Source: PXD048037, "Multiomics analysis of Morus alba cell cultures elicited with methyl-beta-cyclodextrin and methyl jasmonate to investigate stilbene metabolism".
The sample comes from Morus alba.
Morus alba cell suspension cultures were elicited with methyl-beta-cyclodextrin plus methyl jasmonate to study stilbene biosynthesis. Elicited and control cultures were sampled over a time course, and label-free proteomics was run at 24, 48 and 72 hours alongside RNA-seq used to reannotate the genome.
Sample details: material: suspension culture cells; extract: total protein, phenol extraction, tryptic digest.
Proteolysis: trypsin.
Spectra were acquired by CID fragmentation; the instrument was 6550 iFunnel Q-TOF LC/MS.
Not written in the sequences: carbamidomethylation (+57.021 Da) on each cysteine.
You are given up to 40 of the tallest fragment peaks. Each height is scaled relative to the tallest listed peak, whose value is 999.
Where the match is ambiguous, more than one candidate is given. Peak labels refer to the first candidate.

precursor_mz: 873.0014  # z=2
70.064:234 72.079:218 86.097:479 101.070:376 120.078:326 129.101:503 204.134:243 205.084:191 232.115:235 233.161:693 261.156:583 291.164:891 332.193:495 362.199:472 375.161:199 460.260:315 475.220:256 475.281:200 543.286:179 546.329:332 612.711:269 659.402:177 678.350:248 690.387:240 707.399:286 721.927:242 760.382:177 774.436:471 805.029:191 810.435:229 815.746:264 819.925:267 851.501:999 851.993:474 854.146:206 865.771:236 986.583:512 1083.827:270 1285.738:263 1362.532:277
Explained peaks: 204.134 = y2 +GK | 291.164 = y3 +S | 362.199 = y4 +A | 475.281 = y5 +L | 546.329 = y6 +A | 659.402 = y7 +L | 774.436 = y8 +D | 986.583 = y10 +LV | 1285.738 = y13 +GAK(carb) | 707.399 = y14++ +Q | 261.156 = b2 +IF | 332.193 = b3 +A | 460.260 = b4 +Q | 129.101 = y1-H2O | 233.161 = a2 | 72.079 = imm V | 86.097 = imm L/I | 101.070 = imm Q | 120.078 = imm F
Shortlist: {"IFAQGAK(carb)LVDLALASGK": "90%"}
Mods: carbamylation on K7
Elemental formula: C79H133N21O23
Error: -0.0 ppm
Explained intensity: 57%
Bond coverage: 11 of 16
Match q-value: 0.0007
Residues whose order the peaks leave open: I1-F2, G5-K7, L8-V9, G16-K17